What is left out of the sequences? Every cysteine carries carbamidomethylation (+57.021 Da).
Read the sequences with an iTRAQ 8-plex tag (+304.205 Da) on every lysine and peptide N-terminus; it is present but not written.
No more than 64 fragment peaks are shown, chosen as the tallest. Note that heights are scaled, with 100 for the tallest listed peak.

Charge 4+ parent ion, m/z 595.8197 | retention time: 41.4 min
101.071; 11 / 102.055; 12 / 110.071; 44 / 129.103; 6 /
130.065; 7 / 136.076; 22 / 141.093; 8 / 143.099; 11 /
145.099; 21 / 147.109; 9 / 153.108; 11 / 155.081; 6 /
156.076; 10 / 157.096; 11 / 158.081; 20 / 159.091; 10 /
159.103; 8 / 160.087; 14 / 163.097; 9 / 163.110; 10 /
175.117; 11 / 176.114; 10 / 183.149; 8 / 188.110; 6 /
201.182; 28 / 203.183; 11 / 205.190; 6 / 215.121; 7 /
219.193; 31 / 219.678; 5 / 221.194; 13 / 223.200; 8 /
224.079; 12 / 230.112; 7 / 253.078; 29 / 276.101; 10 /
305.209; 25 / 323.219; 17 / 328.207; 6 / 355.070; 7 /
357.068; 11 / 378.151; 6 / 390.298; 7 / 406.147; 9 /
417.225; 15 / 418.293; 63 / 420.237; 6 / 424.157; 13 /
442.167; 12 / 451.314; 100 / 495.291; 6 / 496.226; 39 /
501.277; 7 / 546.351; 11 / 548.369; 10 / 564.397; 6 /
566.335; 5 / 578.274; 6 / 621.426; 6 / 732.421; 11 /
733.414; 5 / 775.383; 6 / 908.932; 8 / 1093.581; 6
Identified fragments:
y1 451.314
y2 564.397
y3 621.426
y11^2 775.383
b1 418.293
b2 546.351
b4 732.421
b7 1093.581
b14^2 908.932
a1 390.298
Q immonium 101.071
E immonium 102.055
H immonium 110.071
cleaved tag 305.209
Peptide candidates:
1) IQEGVFDVHN[Deamidated]EAN[Deamidated]GIK - 90%
Mods: deamidation on N10 and deamidation on N13
Chemical formula: C91[13C]14H166N26[15N]2O34
Intensity explained: 36%
Cleavages seen: 8 of 15
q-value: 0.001
Source protein: Ras-related protein Rab-2A (C7M84_021806, A0A3R7LR38)
Location: 125-140
Species: Penaeus vannamei
Residues whose order the peaks leave open: E3-G4, F6-D7, V8-N13

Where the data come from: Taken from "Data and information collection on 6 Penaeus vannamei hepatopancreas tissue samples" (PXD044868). The sample material stems from Penaeus vannamei. Experimental condition: material: hepatopancreas; treatment: white spot syndrome virus infection; time: 12 h post infection. The digesting enzyme was trypsin. Run on Q Exactive HF.